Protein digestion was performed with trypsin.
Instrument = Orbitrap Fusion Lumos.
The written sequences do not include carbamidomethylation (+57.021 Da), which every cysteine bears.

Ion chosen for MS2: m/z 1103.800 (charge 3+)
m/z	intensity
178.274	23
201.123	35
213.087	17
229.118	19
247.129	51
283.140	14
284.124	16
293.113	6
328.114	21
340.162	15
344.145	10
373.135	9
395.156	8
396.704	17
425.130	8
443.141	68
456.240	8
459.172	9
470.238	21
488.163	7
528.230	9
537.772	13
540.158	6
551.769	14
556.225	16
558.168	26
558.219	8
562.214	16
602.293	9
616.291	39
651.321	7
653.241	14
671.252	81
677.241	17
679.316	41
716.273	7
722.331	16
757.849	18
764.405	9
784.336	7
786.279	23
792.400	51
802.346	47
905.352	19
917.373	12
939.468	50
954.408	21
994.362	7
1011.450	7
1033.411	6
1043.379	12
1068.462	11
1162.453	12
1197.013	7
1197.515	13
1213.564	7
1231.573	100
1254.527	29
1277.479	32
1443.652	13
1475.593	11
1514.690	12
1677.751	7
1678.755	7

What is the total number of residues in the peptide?
Its length is 29 residues.

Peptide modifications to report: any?
Negative.

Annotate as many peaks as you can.
247.13 = y2 +DI; 802.35 = y7; 917.37 = y8 +D; 283.14 = b3 +PGQ; 679.32 = b7; 340.16 = b7++; 792.40 = b8 +I; 396.70 = b8++; 939.47 = b9 +F; 470.24 = b9++; 551.77 = b10++ +Y; 1231.57 = b11 +E; 616.29 = b11++; 1443.65 = b13 +PD; 722.33 = b13++; 1514.69 = b14 +A; 757.85 = b14++; 1677.75 = b15 +Y; 954.41 = b17++ +DD; 1068.46 = b19++ +LD; 1197.01 = b21++ +QE; 1254.53 = b22++ +D; 1475.59 = b26++; 229.12 = y2-H2O; 784.34 = y7-H2O; 1213.56 = b11-H2O; 651.32 = a7; 764.41 = a8; 213.09 = int. PD; 284.12 = int. PDA; 293.11 = int. YE; 328.11 = int. DPD; 344.15 = int. DDL; 373.14 = int. DQE; 443.14 = int. DPDD; 459.17 = int. DDLD; 488.16 = int. DQED; 556.23 = int. PDDDL; 562.21 = int. PDAYD; 671.25 = int. PDDDLD; 677.24 = int. PDAYDD; 1197.52 = b21++ isotope; 1678.76 = b15 isotope

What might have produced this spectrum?
PGQATSHIFYEPDAYDDLDQEDPDDDLDI
Probability correct: 99%

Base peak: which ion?
The ion b11 gives the peak at m/z 1231.573; it corresponds to the first 11 residues (PGQATSHIFYE), charge 1+.

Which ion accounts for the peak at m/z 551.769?
Assignment for m/z 551.769: b10++, i.e. the first 10 residues (PGQATSHIFY), charge 2+.